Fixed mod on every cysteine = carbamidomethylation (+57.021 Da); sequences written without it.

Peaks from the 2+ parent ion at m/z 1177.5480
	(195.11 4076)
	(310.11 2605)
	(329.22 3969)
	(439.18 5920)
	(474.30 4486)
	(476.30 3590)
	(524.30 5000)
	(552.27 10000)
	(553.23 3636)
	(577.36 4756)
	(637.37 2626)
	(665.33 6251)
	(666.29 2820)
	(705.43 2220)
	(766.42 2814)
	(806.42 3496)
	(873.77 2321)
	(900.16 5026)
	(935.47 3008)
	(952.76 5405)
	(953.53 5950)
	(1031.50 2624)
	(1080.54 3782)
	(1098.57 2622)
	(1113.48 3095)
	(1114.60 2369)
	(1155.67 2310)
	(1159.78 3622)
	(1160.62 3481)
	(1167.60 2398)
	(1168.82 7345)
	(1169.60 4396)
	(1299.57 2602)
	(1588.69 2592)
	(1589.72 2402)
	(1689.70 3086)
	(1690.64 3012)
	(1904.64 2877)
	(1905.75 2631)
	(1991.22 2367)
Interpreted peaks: y3 = 329.22, y4 = 476.30, y5 = 577.36, y6 = 705.43, y7 = 806.42, y8 = 935.47, y9 = 1098.57, y11 = 1299.57, y14 = 1588.69, y15 = 1689.70, b2 = 195.11, b3 = 310.11, b4 = 439.18, b5 = 552.27, b6 = 665.33, b7 = 766.42, a5 = 524.30, a6 = 637.37, y19^2 or y9-H2O = 1080.54, precursor-H2O^2 = 1168.82, b5 M+1 = 553.23, b6 M+1 = 666.29, y14 M+1 = 1589.72, y15 M+1 = 1690.64
Proposed sequence: HGDEIITSTTSNYETQTFSSK(+8.01)
ID confidence: near certain
PTMs: a heavy SILAC label on K21 | Mass error: +0.6 ppm | Intensity explained: 63% | Source protein: Pre-mRNA-processing-splicing factor 8 (PRPF8, Q6P2Q9) | Residues: 2050-2070 | Taxon: Homo sapiens

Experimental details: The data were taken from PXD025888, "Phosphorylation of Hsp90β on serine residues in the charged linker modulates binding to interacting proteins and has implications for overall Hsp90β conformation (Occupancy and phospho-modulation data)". Derived from Homo sapiens. MS used: Orbitrap Fusion. MS2 resolution: low (0.5 m/z tolerance).